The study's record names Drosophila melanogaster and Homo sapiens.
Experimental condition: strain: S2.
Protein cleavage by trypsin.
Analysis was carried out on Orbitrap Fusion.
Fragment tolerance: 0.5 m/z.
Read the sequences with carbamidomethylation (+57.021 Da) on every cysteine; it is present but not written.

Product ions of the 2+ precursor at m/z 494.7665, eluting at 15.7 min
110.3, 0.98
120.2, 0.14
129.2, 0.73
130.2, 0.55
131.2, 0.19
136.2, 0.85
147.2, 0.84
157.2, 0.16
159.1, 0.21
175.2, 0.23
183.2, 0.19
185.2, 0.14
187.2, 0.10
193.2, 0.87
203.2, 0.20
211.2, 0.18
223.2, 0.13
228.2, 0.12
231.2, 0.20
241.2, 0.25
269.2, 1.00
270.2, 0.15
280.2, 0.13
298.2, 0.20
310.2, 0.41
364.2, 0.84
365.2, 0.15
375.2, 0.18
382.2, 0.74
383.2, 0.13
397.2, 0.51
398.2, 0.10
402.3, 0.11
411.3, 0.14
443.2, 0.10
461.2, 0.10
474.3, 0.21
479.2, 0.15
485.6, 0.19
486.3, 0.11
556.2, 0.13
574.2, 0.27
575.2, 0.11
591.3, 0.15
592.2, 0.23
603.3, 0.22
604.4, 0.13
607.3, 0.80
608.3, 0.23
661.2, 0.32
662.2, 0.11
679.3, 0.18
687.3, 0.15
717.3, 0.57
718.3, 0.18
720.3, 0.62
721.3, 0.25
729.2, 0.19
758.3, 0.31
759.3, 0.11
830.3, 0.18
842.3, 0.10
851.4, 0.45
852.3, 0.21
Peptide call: HMLPISYK (0.99)
Chemical formula: C46H73N11O11S | Theoretical neutral mass: 987.5212 Da | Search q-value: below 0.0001 | Species: Drosophila melanogaster | Measured neutral mass: 987.518 Da
Annotation:
y1-H2O 129.2
immonium Y 136.2
y1 147.2
a2 241.2
b2 269.2
y2 310.2
b3-H2O 364.2
b3-H2O iso1 365.2
b3 382.2
b3 iso1 383.2
y3 397.2
y3 iso1 398.2
b4-H2O 461.2
b4 479.2
precursor-H2O 2+ 485.6
b5-H2O 574.2
b5-H2O iso1 575.2
b5 592.2
y5 607.3
y5 iso1 608.3
b6 679.3
y6 720.3
y6 iso1 721.3
b7 842.3
y7 851.4
y7 iso1 852.3